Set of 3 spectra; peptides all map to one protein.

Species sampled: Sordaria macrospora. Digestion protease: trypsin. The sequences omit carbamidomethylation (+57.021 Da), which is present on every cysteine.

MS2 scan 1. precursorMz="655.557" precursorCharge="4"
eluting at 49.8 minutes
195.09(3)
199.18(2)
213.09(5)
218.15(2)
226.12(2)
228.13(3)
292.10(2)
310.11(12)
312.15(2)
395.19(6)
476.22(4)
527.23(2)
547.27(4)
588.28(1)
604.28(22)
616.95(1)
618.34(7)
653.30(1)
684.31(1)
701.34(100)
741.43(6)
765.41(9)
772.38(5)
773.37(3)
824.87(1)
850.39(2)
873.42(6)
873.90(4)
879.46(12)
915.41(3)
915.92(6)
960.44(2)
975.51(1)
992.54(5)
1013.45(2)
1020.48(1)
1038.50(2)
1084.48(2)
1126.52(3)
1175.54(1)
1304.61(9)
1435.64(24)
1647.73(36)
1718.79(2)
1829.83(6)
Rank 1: HGDPNKFELHEMPDVTAPGAWDR
Match confidence: confident
Could also be: none
Fragment assignments:
  195.09 b(2)
  213.09 internal DP
  226.12 internal APG
  292.10 b(3)-H2O
  310.11 b(3)
  312.15 internal PDV
  476.22 y(3)
  527.23 internal PGAWD
  547.27 y(4)
  588.28 b(10)++
  604.28 y(5)
  684.31 y(6)-NH3
  701.34 y(6)
  772.38 y(7)
  873.42 y(8)
  873.90 b(15)++
  915.41 b(16)-H2O++
  915.92 b(16)-NH3++
  1020.48 b(9)-H2O
  1038.50 b(9)
  1175.54 b(10)
  1304.61 b(11)
  1435.64 b(12)
  1647.73 b(14)
  1829.83 b(16)-H2O

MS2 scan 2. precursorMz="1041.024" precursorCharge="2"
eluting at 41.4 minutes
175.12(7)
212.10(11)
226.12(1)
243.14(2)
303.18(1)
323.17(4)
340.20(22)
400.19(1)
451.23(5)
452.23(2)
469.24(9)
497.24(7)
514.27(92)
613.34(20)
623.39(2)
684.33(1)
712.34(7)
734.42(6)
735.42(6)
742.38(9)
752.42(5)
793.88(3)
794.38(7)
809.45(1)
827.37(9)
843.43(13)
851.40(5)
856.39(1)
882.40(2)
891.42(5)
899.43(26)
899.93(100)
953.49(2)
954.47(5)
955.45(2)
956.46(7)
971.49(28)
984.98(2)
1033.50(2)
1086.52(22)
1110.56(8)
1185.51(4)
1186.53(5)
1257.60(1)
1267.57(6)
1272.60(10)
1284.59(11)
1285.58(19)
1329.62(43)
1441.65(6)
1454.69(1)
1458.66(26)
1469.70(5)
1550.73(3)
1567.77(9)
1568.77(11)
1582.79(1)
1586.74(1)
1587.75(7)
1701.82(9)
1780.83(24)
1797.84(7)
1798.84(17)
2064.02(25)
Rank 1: LGIPNKEGWDQTEVPNQR
Match confidence: confident
Could also be: none
Fragment assignments:
  175.12 y(1)
  212.10 internal PN
  243.14 internal NK
  303.18 y(2)
  340.20 internal PNK
  400.19 y(3)-NH3
  469.24 internal PNKE
  497.24 y(4)-NH3
  514.27 y(4)
  613.34 y(5)
  623.39 b(6)
  712.34 internal PNKEGW
  734.42 b(7)-H2O
  742.38 y(6)
  752.42 b(7)
  793.88 y(13)++
  809.45 b(8)
  843.43 y(7)
  899.43 y(15)++
  953.49 y(8)-H2O
  954.47 y(8)-NH3
  971.49 y(8)
  1086.52 y(9)
  1110.56 b(10)
  1272.60 y(10)
  1329.62 y(11)
  1458.66 y(12)
  1550.73 b(14)-NH3
  1567.77 b(14)
  1568.77 b(14) 13C
  1586.74 y(13)
  1780.83 y(15)-NH3
  1797.84 y(15)

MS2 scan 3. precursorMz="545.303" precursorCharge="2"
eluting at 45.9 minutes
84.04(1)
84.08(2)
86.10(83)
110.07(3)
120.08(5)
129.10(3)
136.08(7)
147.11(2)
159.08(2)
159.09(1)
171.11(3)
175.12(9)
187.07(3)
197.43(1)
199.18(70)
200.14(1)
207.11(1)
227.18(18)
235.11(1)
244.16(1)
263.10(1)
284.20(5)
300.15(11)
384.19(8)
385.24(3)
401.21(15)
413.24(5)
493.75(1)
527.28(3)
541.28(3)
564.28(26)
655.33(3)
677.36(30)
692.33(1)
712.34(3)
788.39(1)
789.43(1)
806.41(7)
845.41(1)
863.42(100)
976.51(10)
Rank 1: LLGEIYPER
Match confidence: confident
Could also be: none
Fragment assignments:
  84.04 E-H2O immonium
  86.10 L/I immonium
  136.08 Y immonium
  159.08 internal GE-CO
  171.11 internal LG
  175.12 y(1)
  187.07 internal GE
  199.18 a(2)
  227.18 b(2)
  284.20 b(3)
  300.15 internal LGE
  384.19 y(3)-NH3
  385.24 a(4)
  401.21 y(3)
  413.24 b(4)
  564.28 y(4)
  677.36 y(5)
  788.39 y(6)-H2O
  806.41 y(6)
  845.41 y(7)-H2O
  863.42 y(7)
  976.51 y(8)

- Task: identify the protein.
  NAD-dependent epimerase/dehydratase domain-containing protein (SMACR_06898, A0A8S8ZZ93).

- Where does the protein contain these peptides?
  HGDPNKFELHEMPDVTAPGAWDR (76-98), LLGEIYPER (307-315), LGIPNKEGWDQTEVPNQR (321-338).

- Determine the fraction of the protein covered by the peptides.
  They cover 50 of 387 residues (13%).